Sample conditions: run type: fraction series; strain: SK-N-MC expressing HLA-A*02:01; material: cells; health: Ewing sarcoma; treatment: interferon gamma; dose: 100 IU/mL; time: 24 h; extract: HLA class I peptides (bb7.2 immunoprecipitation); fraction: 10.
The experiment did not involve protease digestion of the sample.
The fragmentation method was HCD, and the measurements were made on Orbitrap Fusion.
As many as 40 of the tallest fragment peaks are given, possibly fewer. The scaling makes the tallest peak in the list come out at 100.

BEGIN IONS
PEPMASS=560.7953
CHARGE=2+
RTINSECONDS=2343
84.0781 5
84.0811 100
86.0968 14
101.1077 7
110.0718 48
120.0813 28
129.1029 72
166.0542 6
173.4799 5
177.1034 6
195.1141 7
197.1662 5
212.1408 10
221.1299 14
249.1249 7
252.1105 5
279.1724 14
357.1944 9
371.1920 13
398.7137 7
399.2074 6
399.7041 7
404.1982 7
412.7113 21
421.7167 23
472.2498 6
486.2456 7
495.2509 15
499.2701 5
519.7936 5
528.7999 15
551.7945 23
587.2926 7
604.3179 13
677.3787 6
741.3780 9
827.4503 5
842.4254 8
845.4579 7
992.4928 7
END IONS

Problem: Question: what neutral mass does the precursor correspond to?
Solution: (m/z − 1.00728) × 2 = 1119.576 Da.

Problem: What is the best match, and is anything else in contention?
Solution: {"KM[+15.9949]LTNHTFI": "99%"}

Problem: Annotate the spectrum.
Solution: {"imm. K-NH3": 84.0811, "imm. L/I": 86.0968, "a(1)": 101.1077, "imm. H": 110.0718, "imm. F": 120.0813, "b(2)-CH4SO": 212.1408, "internal TF-CO": 221.1299, "internal TF": 249.1249, "internal NH": 252.1105, "y(2)": 279.1724, "b(6)++": 371.1920, "b(7)-H2O++": 412.7113, "b(7)++": 421.7167, "b(8)-H2O++": 486.2456, "b(8)++": 495.2509, "y(4)-H2O": 499.2701, "parent-CH4SO++": 528.7999, "parent-H2O++": 551.7945, "b(5)-NH3": 587.2926, "b(5)": 604.3179, "b(6)-CH4SO": 677.3787, "b(6)": 741.3780, "y(7)-H2O": 827.4503, "b(7)": 842.4254, "y(7)": 845.4579, "y(8)": 992.4928}